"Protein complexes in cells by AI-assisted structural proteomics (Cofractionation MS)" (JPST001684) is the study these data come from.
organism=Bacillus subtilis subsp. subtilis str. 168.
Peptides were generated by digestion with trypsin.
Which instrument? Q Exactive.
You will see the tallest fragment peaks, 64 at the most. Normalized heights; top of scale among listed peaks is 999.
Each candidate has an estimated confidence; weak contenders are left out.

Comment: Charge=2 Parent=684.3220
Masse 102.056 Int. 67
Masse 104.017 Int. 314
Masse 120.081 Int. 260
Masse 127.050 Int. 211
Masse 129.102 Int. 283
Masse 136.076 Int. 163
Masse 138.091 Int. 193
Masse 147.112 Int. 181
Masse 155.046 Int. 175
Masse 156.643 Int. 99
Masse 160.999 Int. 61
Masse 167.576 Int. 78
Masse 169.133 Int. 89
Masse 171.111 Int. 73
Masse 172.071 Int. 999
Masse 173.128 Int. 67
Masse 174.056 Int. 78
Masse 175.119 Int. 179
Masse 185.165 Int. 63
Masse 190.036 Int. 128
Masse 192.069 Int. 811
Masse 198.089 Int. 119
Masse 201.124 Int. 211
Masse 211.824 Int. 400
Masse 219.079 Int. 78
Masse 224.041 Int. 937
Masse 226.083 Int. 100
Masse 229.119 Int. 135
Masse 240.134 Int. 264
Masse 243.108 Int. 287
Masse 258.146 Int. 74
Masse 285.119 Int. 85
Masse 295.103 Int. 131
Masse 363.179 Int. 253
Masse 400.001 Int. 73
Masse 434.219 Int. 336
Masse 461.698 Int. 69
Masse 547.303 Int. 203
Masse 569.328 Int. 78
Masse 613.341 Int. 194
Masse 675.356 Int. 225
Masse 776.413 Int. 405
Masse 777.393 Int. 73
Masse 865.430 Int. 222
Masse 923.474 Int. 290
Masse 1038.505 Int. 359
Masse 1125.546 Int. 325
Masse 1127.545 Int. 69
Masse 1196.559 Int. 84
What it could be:
- GNASN[Deamidated]FTQLAGMR 99%
Mods: deamidation on N5; Chemical formula: C56H90N18O20S; Theoretical neutral mass: 1366.6299 Da; Error: -0.4 ppm; Intensity explained: 42%; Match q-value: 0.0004; Precursor neutral mass: 1366.629 Da; Order not fixed by the main ion series: G1-N2, G11-M12
Ion assignments: 172.07 [b2], 776.41 [y7], 1038.51 [y9], 434.22 [y4], 1125.55 [y10], 923.47 [y8], 243.11 [b3], 120.08 [imm(F)], 363.18 [y3], 675.36 [y6], 547.30 [y5], 175.12 [y1], 155.05 [b2-NH3], 226.08 [b3-NH3], 1196.56 [y11]